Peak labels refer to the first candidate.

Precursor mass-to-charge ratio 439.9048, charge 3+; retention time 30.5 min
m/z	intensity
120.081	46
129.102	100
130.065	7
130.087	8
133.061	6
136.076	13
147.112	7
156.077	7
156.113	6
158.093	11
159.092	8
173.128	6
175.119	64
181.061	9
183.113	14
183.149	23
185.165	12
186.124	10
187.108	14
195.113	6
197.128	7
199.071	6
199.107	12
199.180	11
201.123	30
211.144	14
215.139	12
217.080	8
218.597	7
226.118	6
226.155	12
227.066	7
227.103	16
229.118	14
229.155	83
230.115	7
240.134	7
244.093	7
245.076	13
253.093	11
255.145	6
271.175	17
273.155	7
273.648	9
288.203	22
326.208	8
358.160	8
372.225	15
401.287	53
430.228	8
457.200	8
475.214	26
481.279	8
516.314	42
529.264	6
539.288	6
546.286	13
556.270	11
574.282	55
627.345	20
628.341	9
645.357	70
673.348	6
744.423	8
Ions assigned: 175.119 = y1; 288.203 = y2; 401.287 = y3; 516.314 = y4; 645.357 = y5; 744.423 = y6; 273.155 = b3; 475.214 = b5; 574.282 = b6; 673.348 = b7; 158.093 = y1-NH3; 271.175 = y2-NH3; 627.345 = y5-H2O; 255.145 = b3-H2O; 457.200 = b5-H2O; 556.270 = b6-H2O; 546.286 = a6; 358.160 = internal EDL; 430.228 = internal KSDV
Assignment: SGKSDVVEDLLR
Confidence in the match: near certain
Chemical formula: C55H96N16O21
Calculated monoisotopic mass: 1316.6936 Da
Intensity explained: 41%
Cleavages seen: 8 of 11
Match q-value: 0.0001
Source protein: Clathrin heavy chain (AA0117_g6083, A0A177DR56)
Observed mass: 1316.693 Da
Cleavage: one end was not made by the enzyme

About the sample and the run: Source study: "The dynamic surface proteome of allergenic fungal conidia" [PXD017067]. Recorded for this sample: organism: Alternaria alternata; material: resting conidia. Peptides were generated by digestion with trypsin. MS instrument: Q Exactive.